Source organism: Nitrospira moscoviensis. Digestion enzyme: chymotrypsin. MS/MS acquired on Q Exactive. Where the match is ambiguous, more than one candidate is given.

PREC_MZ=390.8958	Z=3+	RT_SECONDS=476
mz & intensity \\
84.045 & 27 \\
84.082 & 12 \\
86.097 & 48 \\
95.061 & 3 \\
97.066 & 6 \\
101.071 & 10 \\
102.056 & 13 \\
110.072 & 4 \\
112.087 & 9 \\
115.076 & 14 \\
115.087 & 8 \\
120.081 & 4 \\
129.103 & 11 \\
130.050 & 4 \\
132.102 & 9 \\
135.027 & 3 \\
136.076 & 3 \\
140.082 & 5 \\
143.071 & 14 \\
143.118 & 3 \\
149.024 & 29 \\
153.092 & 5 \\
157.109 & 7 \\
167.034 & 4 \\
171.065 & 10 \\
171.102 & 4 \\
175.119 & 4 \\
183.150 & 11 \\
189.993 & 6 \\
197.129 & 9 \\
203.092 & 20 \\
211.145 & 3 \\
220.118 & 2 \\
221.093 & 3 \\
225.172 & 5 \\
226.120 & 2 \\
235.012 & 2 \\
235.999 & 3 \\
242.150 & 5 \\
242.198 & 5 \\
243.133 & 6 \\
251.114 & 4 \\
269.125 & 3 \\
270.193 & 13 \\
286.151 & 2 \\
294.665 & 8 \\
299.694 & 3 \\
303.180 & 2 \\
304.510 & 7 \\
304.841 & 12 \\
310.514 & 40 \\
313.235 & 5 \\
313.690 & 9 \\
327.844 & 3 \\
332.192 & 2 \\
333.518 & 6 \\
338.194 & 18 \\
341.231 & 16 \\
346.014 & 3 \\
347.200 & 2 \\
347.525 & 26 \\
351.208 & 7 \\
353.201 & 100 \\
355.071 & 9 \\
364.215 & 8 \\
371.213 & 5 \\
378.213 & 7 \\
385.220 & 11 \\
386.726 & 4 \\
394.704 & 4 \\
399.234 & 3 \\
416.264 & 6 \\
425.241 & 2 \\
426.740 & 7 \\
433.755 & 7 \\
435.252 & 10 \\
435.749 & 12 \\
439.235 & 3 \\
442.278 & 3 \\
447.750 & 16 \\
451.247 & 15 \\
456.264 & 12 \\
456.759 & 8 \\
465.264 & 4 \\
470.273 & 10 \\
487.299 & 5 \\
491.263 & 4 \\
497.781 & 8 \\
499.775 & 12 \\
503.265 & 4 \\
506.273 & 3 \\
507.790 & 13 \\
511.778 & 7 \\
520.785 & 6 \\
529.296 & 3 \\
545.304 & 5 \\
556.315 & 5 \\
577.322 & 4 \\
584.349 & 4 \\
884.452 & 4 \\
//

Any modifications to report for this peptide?
No modification to report.

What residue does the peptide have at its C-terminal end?
It is leucine or isoleucine (L/I).

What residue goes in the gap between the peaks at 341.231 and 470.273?
The spacing of 129.042 matches glutamate (E), whose residue mass is 129.043.

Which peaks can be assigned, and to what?
y(1)+ 132.102 | y(3)+ 416.264 | y(4)+ 545.304 | y(5)++ 351.208 | y(7)++ 451.247 | y(8)++ 507.790 | b(2)+ 270.193 | b(3)+ 341.231 | b(4)+ 470.273 | b(5)++ 313.690 | b(6)++ 378.213 | b(7)++ 456.264 | y(2)-H2O+ 242.150 | y(2)-NH3+ 243.133 | y(3)-NH3+ 399.234 | y(7)-NH3+ 884.452 | b(7)-NH3++ 447.750 | b(8)-NH3++ 511.778 | a(2)+ 242.198 | a(3)+ 313.235 | a(4)+ 442.278 | precursor-NH3+++ 385.220 | E-H2O immonium 84.045 | L/I immonium 86.097 | Q immonium 101.071 | E immonium 102.056 | R-NH3 immonium 112.087

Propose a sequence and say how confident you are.
RLAERERQL (prob. 99%)

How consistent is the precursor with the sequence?
The theoretical m/z is 390.8949, which gives an error of +2.3 ppm.

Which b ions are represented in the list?
b2, b3, b4, b5, b6 and b7.

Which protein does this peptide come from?
Putative Outer membrane protein, OmpA/MotB family (NITMOv2_0198, A0A0K2G6R5), residues 240 to 248.